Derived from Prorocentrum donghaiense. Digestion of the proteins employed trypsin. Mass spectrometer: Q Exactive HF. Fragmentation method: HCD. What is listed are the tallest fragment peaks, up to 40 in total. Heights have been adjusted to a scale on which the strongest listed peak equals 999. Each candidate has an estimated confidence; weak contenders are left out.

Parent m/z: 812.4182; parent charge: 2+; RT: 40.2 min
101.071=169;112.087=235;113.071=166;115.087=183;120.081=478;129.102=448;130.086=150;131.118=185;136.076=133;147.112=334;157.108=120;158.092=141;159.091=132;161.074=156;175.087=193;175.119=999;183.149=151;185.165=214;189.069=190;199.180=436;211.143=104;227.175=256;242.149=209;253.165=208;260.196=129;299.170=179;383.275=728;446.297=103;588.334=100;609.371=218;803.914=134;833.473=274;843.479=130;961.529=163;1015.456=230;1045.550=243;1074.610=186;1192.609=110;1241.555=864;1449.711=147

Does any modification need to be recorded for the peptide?
No modification to report.

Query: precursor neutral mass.
Neutral mass: 1622.822 Da; formula: (m/z − 1.00728) × 2.

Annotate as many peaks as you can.
ion	m/z
y1	175.119
y9	1241.555
b3	383.275
imm(F)	120.081
a2	199.180
b2	227.175
b8	1045.550
imm(R-NH3)	112.087
y7	1015.456
b5	609.371
imm(Q)	101.071
b11	1449.711
y1-NH3	158.092
imm(Y)	136.076
imm(W)	159.091
y1-H2O	157.108
b9	1192.609

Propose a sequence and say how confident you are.
ILRPESYWFQER (confidence 99%)

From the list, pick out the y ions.
y1, y7 and y9.

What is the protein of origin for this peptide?
Photosystem I reaction center subunit IV (PCOR1329_LOCUS70503, A0ABN9WTU9, Prorocentrum cordatum), residues 72 to 83.

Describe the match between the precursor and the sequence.
Referenced to the computed m/z of 812.4175, the error is +0.8 ppm.